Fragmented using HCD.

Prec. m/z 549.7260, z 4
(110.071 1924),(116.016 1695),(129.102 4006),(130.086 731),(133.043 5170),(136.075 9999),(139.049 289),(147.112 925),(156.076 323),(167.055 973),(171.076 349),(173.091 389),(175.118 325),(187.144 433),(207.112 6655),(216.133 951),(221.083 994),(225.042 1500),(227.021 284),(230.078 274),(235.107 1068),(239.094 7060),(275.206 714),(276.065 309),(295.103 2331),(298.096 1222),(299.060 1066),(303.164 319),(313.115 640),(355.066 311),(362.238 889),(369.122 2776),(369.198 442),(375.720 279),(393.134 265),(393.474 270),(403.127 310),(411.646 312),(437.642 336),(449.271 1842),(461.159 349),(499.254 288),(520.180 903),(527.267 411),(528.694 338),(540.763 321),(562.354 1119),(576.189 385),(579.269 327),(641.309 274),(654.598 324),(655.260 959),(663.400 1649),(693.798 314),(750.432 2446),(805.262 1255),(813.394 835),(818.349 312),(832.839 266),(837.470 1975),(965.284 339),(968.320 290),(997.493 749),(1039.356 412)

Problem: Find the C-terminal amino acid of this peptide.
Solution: Lysine, i.e. K.

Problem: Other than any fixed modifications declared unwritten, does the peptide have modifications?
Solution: Yes, it bears carbamidomethylation on C3, carbamidomethylation on C10 and carbamidomethylation on C11.

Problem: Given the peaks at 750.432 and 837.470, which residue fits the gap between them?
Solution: The difference is 87.038, which corresponds to serine (S), residue mass 87.032.

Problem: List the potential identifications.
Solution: AYC(+57.02)HYDGGDC(+57.02)C(+57.02)SSTLSSKK
Estimated probability: 0.99
Other candidates: none close

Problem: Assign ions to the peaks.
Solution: 136.075 = Imm-Y, 207.112 = a2, 133.043 = Imm-C(cam), 129.102 = y1-H2O, 750.432 = y7, 837.470 = y8, 110.071 = Imm-H, 449.271 = y4, 663.400 = y6, 298.096 = int(C(+57.02)H), 562.354 = y5, 235.107 = b2, 216.133 = y4-H2O^2, 147.112 = y1, 520.180 = b9^2, 362.238 = y3, 997.493 = y9, 130.086 = y1-NH3, 275.206 = y2, 1039.356 = b9, 576.189 = int(C(+57.02)HYD), 461.159 = int(YC(+57.02)H), 579.269 = y10^2, 654.598 = y17^3, 303.164 = int(SSK), 693.798 = y13^2, 276.065 = int(DC(+57.02)), 499.254 = y9^2, 375.720 = y7^2, 230.078 = int(DGG), 832.839 = y15^2

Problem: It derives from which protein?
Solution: Pappalysin-2 (PAPPA2, Q9BXP8), residues 1749 to 1767.

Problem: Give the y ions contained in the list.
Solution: y1, y2, y3, y4, y5, y6, y7, y8, y9, y10, y13, y15 and y17.

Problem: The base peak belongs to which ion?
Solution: The signal at m/z 136.075 is annotated Imm-Y: the immonium ion of tyrosine.

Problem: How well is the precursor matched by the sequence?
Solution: The calculated m/z is 549.7252, so the error is +1.4 ppm.